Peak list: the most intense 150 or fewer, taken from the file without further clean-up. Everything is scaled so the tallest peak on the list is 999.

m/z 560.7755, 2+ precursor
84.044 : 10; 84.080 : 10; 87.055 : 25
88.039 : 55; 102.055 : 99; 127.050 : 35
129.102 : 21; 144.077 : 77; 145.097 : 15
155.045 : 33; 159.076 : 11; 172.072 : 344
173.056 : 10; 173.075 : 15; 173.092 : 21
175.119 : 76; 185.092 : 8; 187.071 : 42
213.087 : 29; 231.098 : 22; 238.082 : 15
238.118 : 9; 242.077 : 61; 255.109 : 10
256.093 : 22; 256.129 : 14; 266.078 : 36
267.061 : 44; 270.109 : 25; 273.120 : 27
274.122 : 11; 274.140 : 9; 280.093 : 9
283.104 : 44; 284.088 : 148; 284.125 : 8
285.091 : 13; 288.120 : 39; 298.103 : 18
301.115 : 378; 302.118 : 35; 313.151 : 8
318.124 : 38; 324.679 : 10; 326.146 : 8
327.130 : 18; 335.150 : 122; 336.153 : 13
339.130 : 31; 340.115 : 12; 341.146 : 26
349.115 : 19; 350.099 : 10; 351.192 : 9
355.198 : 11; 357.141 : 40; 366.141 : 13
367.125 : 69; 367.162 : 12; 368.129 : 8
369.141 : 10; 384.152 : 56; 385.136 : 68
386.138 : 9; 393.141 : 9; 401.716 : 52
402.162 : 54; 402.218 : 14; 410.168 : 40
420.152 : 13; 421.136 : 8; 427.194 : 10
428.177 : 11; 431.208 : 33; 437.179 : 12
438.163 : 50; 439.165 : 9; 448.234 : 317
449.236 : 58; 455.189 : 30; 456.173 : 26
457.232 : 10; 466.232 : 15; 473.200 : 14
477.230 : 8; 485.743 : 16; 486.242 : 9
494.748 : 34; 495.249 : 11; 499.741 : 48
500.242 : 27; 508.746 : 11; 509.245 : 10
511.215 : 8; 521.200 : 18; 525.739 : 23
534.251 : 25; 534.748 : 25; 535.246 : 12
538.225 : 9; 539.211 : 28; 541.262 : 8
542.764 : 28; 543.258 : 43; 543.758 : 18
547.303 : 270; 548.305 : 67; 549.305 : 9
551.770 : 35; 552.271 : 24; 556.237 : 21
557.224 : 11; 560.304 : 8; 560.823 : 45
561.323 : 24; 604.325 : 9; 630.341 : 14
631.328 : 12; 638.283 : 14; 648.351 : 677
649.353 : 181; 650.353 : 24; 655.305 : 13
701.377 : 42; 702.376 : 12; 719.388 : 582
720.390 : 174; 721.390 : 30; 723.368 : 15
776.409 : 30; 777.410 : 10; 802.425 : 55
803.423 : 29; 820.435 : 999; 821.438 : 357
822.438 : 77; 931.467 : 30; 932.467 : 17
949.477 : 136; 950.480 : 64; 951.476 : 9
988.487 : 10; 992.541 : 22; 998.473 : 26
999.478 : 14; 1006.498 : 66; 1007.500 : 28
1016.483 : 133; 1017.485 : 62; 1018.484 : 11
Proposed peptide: NGETATVLC[Carbamidomethyl]R (99%)
Mods: carbamidomethylation on C9
Elemental formula: C44H77N15O17S
Theoretical neutral mass: 1119.5343 Da
Precursor mass error: +2.0 ppm
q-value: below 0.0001
Order not shown by the fragments: none
Ion assignments: 175.119 is y1; 335.150 is y2; 448.234 is y3; 547.303 is y4; 648.351 is y5; 324.679 is y5^2; 719.388 is y6; 820.435 is y7; 949.477 is y8; 1006.498 is y9; 172.072 is b2; 301.115 is b3; 402.162 is b4; 473.200 is b5; 318.124 is y2-NH3; 431.208 is y3-NH3; 630.341 is y5-H2O; 631.328 is y5-NH3; 701.377 is y6-H2O; 351.192 is y6-H2O^2; 802.425 is y7-H2O; 401.716 is y7-H2O^2; 931.467 is y8-H2O; 466.232 is y8-H2O^2; 988.487 is y9-H2O; 494.748 is y9-H2O^2; 155.045 is b2-NH3; 283.104 is b3-H2O; 284.088 is b3-NH3; 384.152 is b4-H2O; 385.136 is b4-NH3; 455.189 is b5-H2O; 456.173 is b5-NH3; 556.237 is b6-H2O; 557.224 is b6-NH3; 655.305 is b7-H2O; 87.055 is a1; 144.077 is a2; 273.120 is a3; 551.770 is parent-H2O^2; 145.097 is internal TA-CO; 159.076 is internal GE-CO; 173.092 is internal TA; 187.071 is internal GE; 213.087 is internal ET-H2O; 231.098 is internal ET; 256.129 is internal TAT-H2O; 270.109 is internal GET-H2O; 274.122 is internal LC[Carbamidomethyl]; 274.140 is internal TAT; 288.120 is internal GET; 84.044 is imm(E-H2O); 102.055 is imm(E); 173.075 is b2+i; 285.091 is b3-NH3+i; 302.118 is b3+i; 336.153 is y2+i; 386.138 is b4-NH3+i; 402.218 is y7-H2O^2+i; 449.236 is y3+i; 495.249 is y9-H2O^2+i; 548.305 is y4+i; 549.305 is y4+2i; 552.271 is parent-H2O^2+i; 649.353 is y5+i; 650.353 is y5+2i; 702.376 is y6-H2O+i; 720.390 is y6+i; 721.390 is y6+2i; 803.423 is y7-H2O+i; 821.438 is y7+i; 932.467 is y8-H2O+i; 950.480 is y8+i; 951.476 is y8+2i; 1007.500 is y9+i
Likely co-fragmented peptide: KGIVYGINEK, 2+, precursor 560.82. Ions: 560.304 is y5; 723.368 is y6; 822.438 is y7; 992.541 is y9

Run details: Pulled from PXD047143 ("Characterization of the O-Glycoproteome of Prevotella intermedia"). Origin (species): Prevotella intermedia ATCC 25611 = DSM 20706. Conditions of this sample: strain: ATCC 25611. The protein sample was treated with trypsin for digestion. Instrument of acquisition: Orbitrap Fusion Lumos.